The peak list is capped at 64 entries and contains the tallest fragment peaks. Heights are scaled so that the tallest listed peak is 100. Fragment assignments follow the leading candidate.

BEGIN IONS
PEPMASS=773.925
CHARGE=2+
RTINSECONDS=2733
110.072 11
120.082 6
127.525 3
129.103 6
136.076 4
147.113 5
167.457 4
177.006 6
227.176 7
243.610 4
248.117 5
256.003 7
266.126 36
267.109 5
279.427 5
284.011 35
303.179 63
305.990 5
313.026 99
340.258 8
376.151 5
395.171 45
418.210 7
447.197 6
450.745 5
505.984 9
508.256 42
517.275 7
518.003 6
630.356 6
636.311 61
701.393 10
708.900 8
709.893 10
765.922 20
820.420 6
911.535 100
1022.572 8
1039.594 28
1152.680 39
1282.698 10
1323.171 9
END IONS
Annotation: 110.072 [imm. H], 248.117 [b3-H2O], 266.126 [b3], 267.109 [internal-HE], 303.179 [y2], 395.171 [b4], 418.210 [y3], 508.256 [b5], 517.275 [y4], 630.356 [y5], 636.311 [b6], 701.393 [y6], 709.893 [y12++], 911.535 [y8], 1022.572 [y9-NH3], 1039.594 [y9], 1152.680 [y10]
Assignment: AGHELQPLAIVDQR
ID confidence: 0.99
Calculated monoisotopic mass: 1545.8263 Da | From protein: Gap junction alpha-1 protein (GJA1, P17302) | Location: 349-362 | Residues whose order the peaks leave open: A1-G2, P7-L8, Q13-R14

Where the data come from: Sample origin: Homo sapiens. MS/MS fragmentation: HCD.